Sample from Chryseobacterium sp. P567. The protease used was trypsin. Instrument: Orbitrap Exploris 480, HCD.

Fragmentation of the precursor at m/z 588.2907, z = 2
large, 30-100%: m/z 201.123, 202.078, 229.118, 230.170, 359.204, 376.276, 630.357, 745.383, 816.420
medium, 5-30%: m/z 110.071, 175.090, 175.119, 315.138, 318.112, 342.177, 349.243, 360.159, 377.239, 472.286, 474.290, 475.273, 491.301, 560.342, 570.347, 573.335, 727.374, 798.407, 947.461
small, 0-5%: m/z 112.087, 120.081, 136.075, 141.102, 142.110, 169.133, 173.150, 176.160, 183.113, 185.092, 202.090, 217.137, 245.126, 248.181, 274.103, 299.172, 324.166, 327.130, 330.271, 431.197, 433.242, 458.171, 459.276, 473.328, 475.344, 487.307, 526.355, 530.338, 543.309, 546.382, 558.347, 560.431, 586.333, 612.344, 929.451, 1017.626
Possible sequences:
1. DLMADGTIPSR, probability 0.99
Theoretical neutral mass: 1174.5652 Da; Error: +1.4 ppm; Intensity explained: 57%; Bond coverage: 8 of 10; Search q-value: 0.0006
Peak annotations: a2 = 201.123; y6 = 630.357; y8 = 816.420; b2 = 229.118; y7 = 745.383; y3 = 359.204; y3-NH3 = 342.177; y9 = 947.461; y1 = 175.119; y4 = 472.286; b3 = 360.159; MAD internal = 318.112; y5 = 573.335; y8-H2O = 798.407; y7-H2O = 727.374; DGT internal = 274.103; y6-H2O = 612.344; y9-H2O = 929.451; PS internal = 185.092; Imm-R-NH3 = 112.087; b4 = 431.197; y2-NH3 = 245.126